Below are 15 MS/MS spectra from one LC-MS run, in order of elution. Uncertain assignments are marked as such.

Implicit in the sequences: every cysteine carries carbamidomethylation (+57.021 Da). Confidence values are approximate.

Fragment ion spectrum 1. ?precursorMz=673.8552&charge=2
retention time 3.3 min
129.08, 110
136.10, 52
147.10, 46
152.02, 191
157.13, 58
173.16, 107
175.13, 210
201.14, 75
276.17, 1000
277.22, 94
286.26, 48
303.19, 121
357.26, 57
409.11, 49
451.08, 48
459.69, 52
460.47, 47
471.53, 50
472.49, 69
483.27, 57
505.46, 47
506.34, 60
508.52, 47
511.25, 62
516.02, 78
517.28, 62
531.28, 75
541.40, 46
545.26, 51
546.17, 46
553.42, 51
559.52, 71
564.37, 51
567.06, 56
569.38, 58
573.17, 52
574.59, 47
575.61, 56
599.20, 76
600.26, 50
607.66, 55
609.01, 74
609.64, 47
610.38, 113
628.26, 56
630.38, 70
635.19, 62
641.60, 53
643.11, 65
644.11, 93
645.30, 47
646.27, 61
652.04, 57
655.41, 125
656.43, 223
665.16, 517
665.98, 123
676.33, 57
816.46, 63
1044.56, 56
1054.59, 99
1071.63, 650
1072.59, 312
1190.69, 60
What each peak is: 276.17 = y(2); 1071.63 = b(10); 665.16 = precursor-H2O^2+; 1072.59 = b(10) isotope; 175.13 = y(1); 655.41 = b(6)-NH3; 129.08 = a(1); 1054.59 = b(10)-NH3; 1190.69 = y(11); 157.13 = y(1)-H2O; 357.26 = b(3)
ID: RAETVDGKVDTR (confidence 90%)
Share of listed intensity explained: 47%
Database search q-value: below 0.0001
Protein's organism: Escherichia coli

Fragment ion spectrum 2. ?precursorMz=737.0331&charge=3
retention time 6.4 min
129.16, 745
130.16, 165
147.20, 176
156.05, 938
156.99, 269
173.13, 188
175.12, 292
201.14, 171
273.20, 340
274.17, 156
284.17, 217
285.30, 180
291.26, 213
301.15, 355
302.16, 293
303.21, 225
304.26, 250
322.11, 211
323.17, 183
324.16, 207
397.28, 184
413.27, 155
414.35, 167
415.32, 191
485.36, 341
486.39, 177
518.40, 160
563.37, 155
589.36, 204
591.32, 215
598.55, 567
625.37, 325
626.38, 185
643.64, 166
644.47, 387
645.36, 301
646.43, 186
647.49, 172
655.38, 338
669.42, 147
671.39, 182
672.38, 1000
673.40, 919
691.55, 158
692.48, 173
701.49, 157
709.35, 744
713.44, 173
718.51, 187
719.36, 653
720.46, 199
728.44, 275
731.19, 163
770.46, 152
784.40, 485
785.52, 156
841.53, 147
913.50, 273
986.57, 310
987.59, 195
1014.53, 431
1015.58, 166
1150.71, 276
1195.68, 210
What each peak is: 129.16 = y(1)-H2O; 598.55 = y(12)^2+; 784.40 = b(8); 1014.53 = b(10); 485.36 = y(10)^2+; 655.38 = y(7); 913.50 = b(9); 291.26 = y(3); 1195.68 = y(12); 589.36 = y(12)-H2O^2+ or y(18)^3+; 173.13 = a(2); 147.20 = y(1); 713.44 = y(14)^2+; 201.14 = b(2); 1015.58 = b(10) isotope; 731.19 = precursor-H2O^3+; 518.40 = y(6); 785.52 = b(8) isotope; 770.46 = y(8); 669.42 = b(7); 841.53 = y(9)
ID: TVSRAPGDETPEKADHGGISGK (confidence 99%)
Share of listed intensity explained: 31%
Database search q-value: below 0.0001
Protein's organism: Escherichia coli

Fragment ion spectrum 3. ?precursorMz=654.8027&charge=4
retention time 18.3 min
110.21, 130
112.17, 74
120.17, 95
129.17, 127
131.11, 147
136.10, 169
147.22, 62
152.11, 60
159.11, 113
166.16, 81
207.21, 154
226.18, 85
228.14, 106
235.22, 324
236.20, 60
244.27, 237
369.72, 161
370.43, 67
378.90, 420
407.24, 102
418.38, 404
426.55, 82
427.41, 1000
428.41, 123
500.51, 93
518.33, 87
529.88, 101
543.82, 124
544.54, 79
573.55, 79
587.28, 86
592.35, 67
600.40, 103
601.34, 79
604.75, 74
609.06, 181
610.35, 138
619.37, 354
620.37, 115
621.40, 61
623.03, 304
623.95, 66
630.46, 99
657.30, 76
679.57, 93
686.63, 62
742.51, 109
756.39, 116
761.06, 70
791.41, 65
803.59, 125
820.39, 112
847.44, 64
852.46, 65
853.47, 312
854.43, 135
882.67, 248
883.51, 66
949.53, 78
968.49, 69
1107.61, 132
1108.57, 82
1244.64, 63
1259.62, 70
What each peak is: 427.41 = y(7)^2+; 378.90 = y(6)^2+; 619.37 = y(5); 853.47 = y(7); 623.03 = b(11)^2+; 882.67 = b(15)^2+; 244.27 = y(2); 136.10 = imm. Y; 131.11 = a(2); 854.43 = y(7) isotope; 1107.61 = b(10); 110.21 = imm. H; 129.17 = y(1)-H2O; 756.39 = y(6); 620.37 = y(5) isotope; 159.11 = b(2); 820.39 = y(20)^3+; 228.14 = b(3)-H2O; 630.46 = y(10)^2+; 120.17 = imm. F; 679.57 = b(12)^2+; 518.33 = y(4); 226.18 = y(2)-H2O; 1108.57 = b(10) isotope; 1259.62 = y(10); 761.06 = b(13)^2+; 968.49 = y(8); 1244.64 = b(11); 147.22 = y(1)
ID: ASSFNTERVDHIYQDPHTCNPK (confidence 99%)
Share of listed intensity explained: 58%
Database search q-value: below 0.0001
Protein's organism: Escherichia coli

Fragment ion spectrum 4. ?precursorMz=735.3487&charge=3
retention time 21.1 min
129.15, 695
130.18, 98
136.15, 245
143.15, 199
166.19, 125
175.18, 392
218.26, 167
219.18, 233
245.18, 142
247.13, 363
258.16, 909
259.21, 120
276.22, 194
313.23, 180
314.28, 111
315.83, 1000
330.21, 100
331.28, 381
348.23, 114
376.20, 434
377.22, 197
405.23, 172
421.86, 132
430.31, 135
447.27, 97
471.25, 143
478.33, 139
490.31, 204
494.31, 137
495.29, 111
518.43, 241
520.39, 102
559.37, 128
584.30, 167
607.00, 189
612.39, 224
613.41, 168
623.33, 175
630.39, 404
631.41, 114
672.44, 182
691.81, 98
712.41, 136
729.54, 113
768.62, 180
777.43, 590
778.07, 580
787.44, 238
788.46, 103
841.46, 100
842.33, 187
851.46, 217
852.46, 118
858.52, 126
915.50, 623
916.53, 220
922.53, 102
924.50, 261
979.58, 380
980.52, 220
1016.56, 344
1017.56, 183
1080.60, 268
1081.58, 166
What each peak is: 315.83 = y(5)^2+; 777.43 = y(13)^2+; 376.20 = b(3); 630.39 = y(5); 175.18 = y(1); 331.28 = y(2); 979.58 = y(16)^2+; 247.13 = b(2); 219.18 = a(2); 612.39 = y(5)-H2O; 607.00 = y(10)^2+; 842.33 = y(7); 768.62 = y(13)-H2O^2+; 313.23 = y(2)-H2O; 623.33 = a(5); 405.23 = y(10)^3+; 421.86 = y(7)^2+; 166.19 = y(2)^2+; 348.23 = a(3); 631.41 = y(5) isotope; 841.46 = y(14)^2+
ID: MDEFKPEDELKPDPSDRR (confidence 99%)
Share of listed intensity explained: 40%
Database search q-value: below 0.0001
Protein's organism: Escherichia coli

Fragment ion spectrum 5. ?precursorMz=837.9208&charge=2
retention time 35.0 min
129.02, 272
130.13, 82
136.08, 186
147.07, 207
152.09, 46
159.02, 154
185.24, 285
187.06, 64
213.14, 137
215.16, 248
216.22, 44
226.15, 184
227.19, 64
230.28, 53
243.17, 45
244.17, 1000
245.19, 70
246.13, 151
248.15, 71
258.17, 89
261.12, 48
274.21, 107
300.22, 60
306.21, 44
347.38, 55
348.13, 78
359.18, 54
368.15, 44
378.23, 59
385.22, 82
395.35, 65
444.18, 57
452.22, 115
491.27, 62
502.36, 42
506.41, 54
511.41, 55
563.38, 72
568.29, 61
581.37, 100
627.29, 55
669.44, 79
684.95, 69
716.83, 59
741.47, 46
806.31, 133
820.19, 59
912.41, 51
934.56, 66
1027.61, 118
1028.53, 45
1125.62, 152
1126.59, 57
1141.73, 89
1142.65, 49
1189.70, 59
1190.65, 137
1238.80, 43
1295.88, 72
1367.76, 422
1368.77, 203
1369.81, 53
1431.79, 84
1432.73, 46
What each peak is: 244.17 = y(2); 129.02 = y(1)-H2O; 215.16 = a(2); 147.07 = y(1); 226.15 = y(2)-H2O; 1431.79 = b(12); 934.56 = y(8)-NH3; 627.29 = b(5); 359.18 = y(3); 506.41 = y(4); 243.17 = b(2)
ID: EIPMRPGQLFM[+15.9949]DPK (confidence 98%)
Share of listed intensity explained: 32%
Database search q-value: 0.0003

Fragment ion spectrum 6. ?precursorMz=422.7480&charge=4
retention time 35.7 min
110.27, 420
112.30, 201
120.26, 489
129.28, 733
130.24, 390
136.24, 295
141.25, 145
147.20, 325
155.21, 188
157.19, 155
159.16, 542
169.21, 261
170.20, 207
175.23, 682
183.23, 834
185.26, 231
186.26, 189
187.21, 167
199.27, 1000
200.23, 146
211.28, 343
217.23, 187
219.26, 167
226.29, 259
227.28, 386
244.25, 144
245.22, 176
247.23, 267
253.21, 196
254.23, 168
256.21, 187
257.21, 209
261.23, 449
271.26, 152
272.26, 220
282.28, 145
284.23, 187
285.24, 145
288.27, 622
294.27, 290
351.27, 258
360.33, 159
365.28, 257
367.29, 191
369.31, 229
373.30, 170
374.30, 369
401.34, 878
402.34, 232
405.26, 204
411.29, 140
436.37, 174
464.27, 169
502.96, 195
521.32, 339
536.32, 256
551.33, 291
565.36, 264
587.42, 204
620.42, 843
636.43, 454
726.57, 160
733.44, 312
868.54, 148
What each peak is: 401.34 = y(3); 175.23 = y(1); 288.27 = y(2); 159.16 = imm. W; 120.26 = imm. F; 136.24 = imm. Y; 551.33 = b(10)^2+; 294.27 = y(4)^2+; 226.29 = b(2); 536.32 = b(4); 402.34 = y(3) isotope; 587.42 = y(4); 502.96 = b(9)^2+; 373.30 = b(3); 157.19 = y(1)-H2O; 271.26 = y(2)-NH3; 868.54 = y(7)
ID: KPFYVGKPSPWIIR (confidence 99%)
Share of listed intensity explained: 30%
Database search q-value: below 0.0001
Protein's organism: Escherichia coli

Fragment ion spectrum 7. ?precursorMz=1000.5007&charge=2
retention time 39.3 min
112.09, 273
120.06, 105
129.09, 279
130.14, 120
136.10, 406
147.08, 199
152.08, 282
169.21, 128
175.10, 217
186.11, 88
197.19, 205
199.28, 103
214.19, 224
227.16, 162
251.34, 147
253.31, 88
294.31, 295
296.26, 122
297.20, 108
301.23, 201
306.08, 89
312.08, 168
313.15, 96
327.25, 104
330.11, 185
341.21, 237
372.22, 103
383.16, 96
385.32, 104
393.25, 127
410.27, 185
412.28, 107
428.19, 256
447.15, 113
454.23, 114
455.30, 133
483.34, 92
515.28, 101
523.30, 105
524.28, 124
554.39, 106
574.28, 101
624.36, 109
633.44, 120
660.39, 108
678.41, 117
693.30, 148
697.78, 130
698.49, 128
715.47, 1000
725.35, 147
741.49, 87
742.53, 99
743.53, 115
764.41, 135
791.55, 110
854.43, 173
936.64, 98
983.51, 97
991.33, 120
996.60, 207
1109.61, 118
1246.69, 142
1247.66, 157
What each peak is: 294.31 = y(2); 129.09 = y(1)-H2O; 214.19 = b(2); 996.60 = y(9); 197.19 = b(2)-NH3; 147.08 = y(1); 693.30 = y(6); 1246.69 = y(11); 764.41 = y(7); 393.25 = y(3); 1109.61 = y(10); 624.36 = b(6)-NH3; 412.28 = a(4); 554.39 = b(5); 120.06 = imm. F; 186.11 = a(2)
ID: VNPENSIHLTMAGNEVFK (confidence 99%)
Share of listed intensity explained: 25%
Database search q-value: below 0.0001
Protein's organism: Escherichia coli

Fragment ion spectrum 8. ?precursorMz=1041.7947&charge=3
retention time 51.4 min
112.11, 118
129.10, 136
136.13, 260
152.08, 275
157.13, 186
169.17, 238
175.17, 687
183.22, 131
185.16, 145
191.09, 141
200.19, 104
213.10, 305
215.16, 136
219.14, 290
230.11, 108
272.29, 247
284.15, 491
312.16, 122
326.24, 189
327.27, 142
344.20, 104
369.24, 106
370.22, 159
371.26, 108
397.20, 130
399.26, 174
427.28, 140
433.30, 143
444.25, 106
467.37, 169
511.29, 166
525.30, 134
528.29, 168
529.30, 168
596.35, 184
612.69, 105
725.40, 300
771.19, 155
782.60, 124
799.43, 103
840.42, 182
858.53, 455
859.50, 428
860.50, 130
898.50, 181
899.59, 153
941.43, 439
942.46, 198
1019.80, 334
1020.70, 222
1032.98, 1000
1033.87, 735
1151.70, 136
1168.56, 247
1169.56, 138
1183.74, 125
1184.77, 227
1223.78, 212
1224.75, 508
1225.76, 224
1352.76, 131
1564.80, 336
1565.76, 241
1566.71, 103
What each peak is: 175.17 = y(1); 941.43 = y(7); 1564.80 = y(13); 725.40 = y(5); 219.14 = b(2); 136.13 = imm. Y; 1168.56 = y(9); 1565.76 = y(13) isotope; 942.46 = y(7) isotope; 157.13 = y(1)-H2O; 596.35 = y(4); 840.42 = y(6); 467.37 = y(3); 433.30 = b(4); 191.09 = a(2); 1169.56 = y(9) isotope; 1352.76 = y(11)
ID: SMLTSQQDENDNPVPDALQVTDEEYER (confidence 90%)
Share of listed intensity explained: 29%
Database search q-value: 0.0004
Protein's organism: Escherichia coli

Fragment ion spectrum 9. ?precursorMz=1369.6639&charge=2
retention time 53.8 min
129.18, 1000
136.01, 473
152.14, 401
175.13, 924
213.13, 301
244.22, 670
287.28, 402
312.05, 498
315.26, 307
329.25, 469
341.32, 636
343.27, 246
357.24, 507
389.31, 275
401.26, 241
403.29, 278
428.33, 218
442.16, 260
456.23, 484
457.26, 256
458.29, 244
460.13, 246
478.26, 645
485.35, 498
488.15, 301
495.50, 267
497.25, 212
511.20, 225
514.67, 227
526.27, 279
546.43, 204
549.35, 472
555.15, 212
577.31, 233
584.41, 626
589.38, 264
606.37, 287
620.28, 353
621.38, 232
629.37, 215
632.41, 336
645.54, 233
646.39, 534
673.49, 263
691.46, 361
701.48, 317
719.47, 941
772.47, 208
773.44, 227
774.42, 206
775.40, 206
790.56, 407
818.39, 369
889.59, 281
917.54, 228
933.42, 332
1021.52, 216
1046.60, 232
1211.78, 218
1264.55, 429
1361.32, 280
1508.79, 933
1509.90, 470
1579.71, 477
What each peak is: 719.47 = b(7); 1508.79 = y(13); 175.13 = y(1); 478.26 = b(4); 646.39 = y(5); 1579.71 = y(14); 549.35 = b(5); 1509.90 = y(13) isotope; 1264.55 = y(11); 790.56 = y(14)^2+; 818.39 = b(8); 701.48 = b(7)-H2O; 606.37 = b(6); 889.59 = a(9); 403.29 = y(3); 589.38 = b(6)-NH3; 460.13 = b(4)-H2O; 1046.60 = b(10); 917.54 = b(9); 1021.52 = y(8); 629.37 = y(5)-NH3; 774.42 = y(6)
ID: SFKDAGLVVEIAPFGGECSQNEIDR (confidence 99%)
Share of listed intensity explained: 39%
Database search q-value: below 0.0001
Protein's organism: Escherichia coli

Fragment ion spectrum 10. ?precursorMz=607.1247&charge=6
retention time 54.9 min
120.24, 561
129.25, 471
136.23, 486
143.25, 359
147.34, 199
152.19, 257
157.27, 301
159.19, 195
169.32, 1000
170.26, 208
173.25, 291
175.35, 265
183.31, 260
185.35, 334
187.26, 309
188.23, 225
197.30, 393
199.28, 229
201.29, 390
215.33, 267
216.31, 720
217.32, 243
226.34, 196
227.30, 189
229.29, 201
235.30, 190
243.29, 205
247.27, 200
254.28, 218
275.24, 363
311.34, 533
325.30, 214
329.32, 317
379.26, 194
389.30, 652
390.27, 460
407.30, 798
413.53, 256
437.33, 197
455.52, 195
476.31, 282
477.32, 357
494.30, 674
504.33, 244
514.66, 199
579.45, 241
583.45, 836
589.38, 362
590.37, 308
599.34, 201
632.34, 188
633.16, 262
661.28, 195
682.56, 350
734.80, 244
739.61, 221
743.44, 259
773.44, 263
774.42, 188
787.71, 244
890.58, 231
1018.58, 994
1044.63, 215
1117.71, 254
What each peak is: 120.24 = imm. F; 275.24 = y(4)^2+; 682.56 = y(11)^2+; 187.26 = b(2); 175.35 = y(1); 773.44 = y(6); 633.16 = a(6) or y(10)^2+; 159.19 = a(2); 661.28 = b(6)
ID: GEM[+15.9949]PETLLEIMQKEQCDLLVCGHHHSFINR (confidence 75%) / GEMPETLLEIM[+15.9949]QKEQCDLLVCGHHHSFINR (confidence 15%)
Protein's organism: Escherichia coli

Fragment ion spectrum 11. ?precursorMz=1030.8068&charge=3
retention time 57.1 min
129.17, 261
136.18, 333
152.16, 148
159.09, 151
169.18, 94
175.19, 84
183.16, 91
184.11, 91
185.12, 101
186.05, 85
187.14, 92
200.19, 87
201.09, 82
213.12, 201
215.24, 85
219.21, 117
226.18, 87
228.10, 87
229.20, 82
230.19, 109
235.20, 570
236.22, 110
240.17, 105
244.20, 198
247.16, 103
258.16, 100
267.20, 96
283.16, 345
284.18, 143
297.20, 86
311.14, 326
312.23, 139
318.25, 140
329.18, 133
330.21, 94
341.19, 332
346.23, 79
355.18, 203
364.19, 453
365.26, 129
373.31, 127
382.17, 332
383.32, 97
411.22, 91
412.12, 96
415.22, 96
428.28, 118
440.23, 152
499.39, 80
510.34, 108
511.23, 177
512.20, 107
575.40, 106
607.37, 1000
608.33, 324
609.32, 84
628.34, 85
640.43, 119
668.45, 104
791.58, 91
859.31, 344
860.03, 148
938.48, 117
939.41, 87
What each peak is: 607.37 = y(5); 364.19 = b(3)-H2O; 283.16 = a(2); 859.31 = b(16)-H2O^2+; 136.18 = imm. Y; 382.17 = b(3); 311.14 = b(2); 608.33 = y(5) isotope; 129.17 = y(1)-H2O; 244.20 = y(2); 511.23 = b(4); 159.09 = imm. W; 365.26 = b(3)-H2O isotope; 373.31 = y(3); 938.48 = b(9); 510.34 = y(4); 383.32 = b(3) isotope; 187.14 = y(3)^2+; 791.58 = y(7); 939.41 = b(9) isotope; 226.18 = y(2)-H2O
ID: M[+15.9949]YAEQGGANPDQVLNMTWNYAIPHEPK (confidence 90%)
Share of listed intensity explained: 49%
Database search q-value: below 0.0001

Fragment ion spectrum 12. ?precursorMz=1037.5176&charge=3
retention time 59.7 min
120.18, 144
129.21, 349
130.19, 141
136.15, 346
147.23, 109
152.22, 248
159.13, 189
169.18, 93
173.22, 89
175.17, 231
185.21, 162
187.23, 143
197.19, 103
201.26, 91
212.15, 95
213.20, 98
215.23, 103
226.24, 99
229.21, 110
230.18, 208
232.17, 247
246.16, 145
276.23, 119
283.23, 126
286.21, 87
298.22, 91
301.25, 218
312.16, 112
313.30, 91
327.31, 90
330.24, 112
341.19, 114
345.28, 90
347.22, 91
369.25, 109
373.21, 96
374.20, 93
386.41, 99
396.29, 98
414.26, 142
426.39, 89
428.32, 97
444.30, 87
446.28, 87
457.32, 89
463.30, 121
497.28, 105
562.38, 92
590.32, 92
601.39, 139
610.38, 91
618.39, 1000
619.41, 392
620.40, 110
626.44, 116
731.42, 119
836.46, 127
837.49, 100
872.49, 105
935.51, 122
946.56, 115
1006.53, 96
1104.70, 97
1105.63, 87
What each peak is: 618.39 = y(5); 619.41 = y(5) isotope; 175.17 = y(1); 301.25 = b(4); 230.18 = b(3); 159.13 = b(2); 246.16 = y(2); 120.18 = imm. F; 414.26 = b(5); 601.39 = y(5)-NH3; 283.23 = b(4)-H2O; 731.42 = y(6); 946.56 = y(8); 229.21 = y(2)-NH3; 497.28 = b(6)-H2O; 396.29 = b(5)-H2O; 1104.70 = y(10); 212.15 = b(3)-H2O
ID: TGAALTLDGATFSEQTTLNNGTNTIPFQAR (confidence 90%)
Share of listed intensity explained: 40%
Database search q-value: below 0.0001
Protein's organism: Escherichia coli

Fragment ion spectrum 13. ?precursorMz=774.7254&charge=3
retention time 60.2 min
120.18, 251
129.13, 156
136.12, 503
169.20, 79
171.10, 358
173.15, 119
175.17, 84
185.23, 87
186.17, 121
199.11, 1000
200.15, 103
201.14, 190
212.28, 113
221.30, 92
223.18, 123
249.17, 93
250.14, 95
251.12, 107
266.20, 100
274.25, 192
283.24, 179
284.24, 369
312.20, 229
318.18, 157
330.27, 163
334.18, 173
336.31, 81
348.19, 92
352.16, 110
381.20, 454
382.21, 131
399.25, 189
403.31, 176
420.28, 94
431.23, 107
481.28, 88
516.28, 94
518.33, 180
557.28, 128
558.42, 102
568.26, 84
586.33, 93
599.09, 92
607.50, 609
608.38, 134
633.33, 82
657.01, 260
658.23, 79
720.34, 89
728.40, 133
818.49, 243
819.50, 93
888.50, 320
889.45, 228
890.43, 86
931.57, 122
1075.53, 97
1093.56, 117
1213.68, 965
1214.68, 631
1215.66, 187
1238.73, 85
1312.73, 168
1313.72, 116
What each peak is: 607.50 = y(10)^2+; 136.12 = imm. Y; 888.50 = y(15)^2+; 201.14 = b(2); 173.15 = a(2); 481.28 = b(10)^2+; 175.17 = y(1)
ID: LSGAAM[+15.9949]LTVTM[+15.9949]VRKADYSGYR (confidence 90%)
Share of listed intensity explained: 15%
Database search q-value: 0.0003
Protein's organism: Escherichia coli

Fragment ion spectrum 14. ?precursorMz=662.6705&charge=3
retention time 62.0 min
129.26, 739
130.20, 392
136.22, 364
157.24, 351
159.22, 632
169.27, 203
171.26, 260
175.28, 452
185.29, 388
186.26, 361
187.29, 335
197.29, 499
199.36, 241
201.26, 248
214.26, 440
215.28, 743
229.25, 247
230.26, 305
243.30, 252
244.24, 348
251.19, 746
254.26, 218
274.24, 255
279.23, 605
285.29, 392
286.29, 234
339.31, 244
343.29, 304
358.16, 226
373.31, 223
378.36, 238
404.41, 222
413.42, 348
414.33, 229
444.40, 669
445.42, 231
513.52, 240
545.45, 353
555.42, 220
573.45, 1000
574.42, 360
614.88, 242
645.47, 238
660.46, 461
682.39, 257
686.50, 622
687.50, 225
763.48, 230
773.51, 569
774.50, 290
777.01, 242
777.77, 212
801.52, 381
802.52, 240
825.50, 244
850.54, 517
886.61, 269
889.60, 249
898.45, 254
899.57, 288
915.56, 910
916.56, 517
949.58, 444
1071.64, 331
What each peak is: 573.45 = y(5); 915.56 = y(8) or b(8); 444.40 = y(4); 159.22 = imm. W; 686.50 = y(6); 175.28 = y(1); 214.26 = b(2); 285.29 = b(3); 801.52 = y(7); 574.42 = y(5) isotope; 157.24 = y(1)-H2O; 1071.64 = y(10) or b(10); 274.24 = y(2); 898.45 = b(8)-NH3; 802.52 = y(7) isotope; 445.42 = y(4) isotope; 687.50 = y(6) isotope; 373.31 = y(3); 555.42 = y(5)-H2O
ID: VNALDSEWGVNDLEAVVR (confidence 99%)
Share of listed intensity explained: 35%
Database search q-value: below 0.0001
Protein's organism: Escherichia coli

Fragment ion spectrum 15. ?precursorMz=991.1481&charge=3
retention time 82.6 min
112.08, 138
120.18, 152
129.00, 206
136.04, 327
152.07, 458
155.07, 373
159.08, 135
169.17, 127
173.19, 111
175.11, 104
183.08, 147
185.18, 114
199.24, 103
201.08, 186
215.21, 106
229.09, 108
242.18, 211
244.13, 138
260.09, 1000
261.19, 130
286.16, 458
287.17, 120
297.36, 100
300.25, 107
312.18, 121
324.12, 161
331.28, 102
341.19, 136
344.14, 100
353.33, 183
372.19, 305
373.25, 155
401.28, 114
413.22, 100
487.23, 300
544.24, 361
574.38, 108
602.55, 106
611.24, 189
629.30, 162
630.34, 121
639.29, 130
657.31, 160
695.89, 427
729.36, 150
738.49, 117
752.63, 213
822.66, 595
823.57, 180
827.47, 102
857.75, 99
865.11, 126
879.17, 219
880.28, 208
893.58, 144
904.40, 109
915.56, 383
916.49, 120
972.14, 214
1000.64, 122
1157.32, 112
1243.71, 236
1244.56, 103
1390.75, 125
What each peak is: 260.09 = y(3); 544.24 = b(5); 136.04 = imm. Y; 372.19 = b(3); 487.23 = b(4); 1243.71 = b(23)^2+; 879.17 = b(16)^2+; 629.30 = a(6); 657.31 = b(6); 373.25 = y(4); 120.18 = imm. F; 729.36 = y(14)-H2O^2+; 112.08 = b(1); 639.29 = b(6)-H2O; 1000.64 = b(19)^2+; 738.49 = y(14)^2+; 344.14 = a(3)
ID: [-17.0265]-QFLDGIADGPVPFRYPAGDYHADLLPGS (confidence 90%)
Share of listed intensity explained: 33%
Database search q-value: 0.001
Protein's organism: Escherichia coli

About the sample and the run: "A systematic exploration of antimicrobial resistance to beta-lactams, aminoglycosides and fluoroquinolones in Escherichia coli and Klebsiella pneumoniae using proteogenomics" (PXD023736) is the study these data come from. This one is from Escherichia coli. Overnight Mueller-Hinton II broth cultures pelleted; lysis in deoxycholate buffer with heat and sonication, reduction, alkylation, acetone precipitation, trypsin digestion; nano-LC C18 90-min gradient, Orbitrap Fusion Lumos DDA, HCD with ion trap MS/MS. The sample: material: cell pellet; medium: Mueller-Hinton II broth; time: overnight culture. Enzyme used for proteolysis: trypsin. Instrument and fragmentation method: Orbitrap Fusion Lumos, HCD. Low-resolution MS/MS; allow 0.5 m/z on fragment masses.